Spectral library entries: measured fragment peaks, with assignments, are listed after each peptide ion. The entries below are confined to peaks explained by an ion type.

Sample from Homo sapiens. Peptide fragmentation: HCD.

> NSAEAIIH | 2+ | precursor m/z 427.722
110.072	27	immonium H
156.077	100	y1
173.093	2	int. AE-CO
174.087	19	a2
184.072	5	b2-H2O
185.056	8	b2-NH3
201.087	10	int. AE
202.082	20	b2
251.150	10	y2-H2O
255.108	4	b3-H2O
256.091	4	b3-NH3
269.160	36	y2
272.125	15	int. AEA
273.119	4	b3
296.161	2	int. EAI-H2O
314.170	8	int. EAI
382.244	8	y3
385.205	9	int. AEAI
453.285	14	y4
564.316	10	y5-H2O
582.325	12	y5
Confidence: 99%

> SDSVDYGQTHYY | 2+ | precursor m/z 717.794
110.072	13	immonium H
136.076	20	immonium Y
159.113	40	int. SV-CO
175.072	19	a2
185.056	8	b2-H2O
187.108	13	int. SV
203.067	62	b2
239.115	17	int. TH
251.103	12	int. DY-CO
272.088	100	b3-H2O
273.135	7	int. HY-CO
279.098	5	int. DY
290.098	36	b3
301.130	23	int. HY
345.144	8	y2
371.156	13	b4-H2O
402.176	13	int. THY
424.193	10	int. GQTH
482.205	28	y3
486.183	7	b5-H2O
583.252	13	y4
750.323	17	y6-H2O
768.332	33	y6
931.398	28	y7
1028.404	5	y8-H2O
1029.408	5	y8-NH3
1046.420	37	y8
Confidence: 99%

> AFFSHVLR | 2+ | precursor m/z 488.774
110.071	5	immonium H
120.081	100	immonium F
175.119	18	y1
191.118	61	a2
219.113	39	b2
262.669	25	y4^2
288.202	6	y2
306.185	8	y5^2
324.169	5	int. SHV
370.714	6	y6-H2O^2
379.719	23	y6^2
387.271	10	y3
453.255	21	y7^2
524.331	35	y4
611.364	64	y5
758.431	91	y6
Confidence: 99%

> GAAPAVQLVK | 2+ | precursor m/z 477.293
129.066	26	b2
129.103	10	y1-H2O
130.087	10	y1-NH3
147.113	17	y1
200.104	6	b3
246.182	3	y2
268.166	2	int. PAV
297.157	2	b4
299.172	2	int. AVQ
341.220	4	int. VQL
377.745	100	y7^2
396.227	10	int. PAVQ
412.259	2	int. AVQL
413.266	7	y8^2
487.324	6	y4
509.310	19	int. PAVQL
586.395	17	y5
608.381	8	int. PAVQLV
657.429	30	y6
754.483	54	y7
825.520	3	y8
Confidence: 99%

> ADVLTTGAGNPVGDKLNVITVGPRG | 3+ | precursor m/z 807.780
101.071	12	int. GA-CO
129.066	14	int. GA
159.077	20	a2
169.133	29	int. PV-CO
172.072	18	int. GN
185.165	21	int. VL-CO
187.072	32	b2
197.129	23	int. PV
201.123	11	int. TV
213.160	11	int. VL
215.139	21	int. LT
258.146	19	a3
286.140	100	b3
329.193	15	y3
369.180	37	int. PVGD
386.214	49	y4
485.280	18	y5
497.271	14	int. PVGDK
586.330	51	y6
699.416	54	y7
761.440	74	y15^2
798.488	27	y8
846.965	12	y17^2
911.004	25	y19^2
912.527	64	y9
961.527	18	y20^2
1012.041	13	y21^2
1012.548	17	y21^2 isotope
1025.615	51	y10
1153.707	33	y11
1325.759	77	y13
1424.823	14	y14
1521.880	44	y15
Confidence: 90%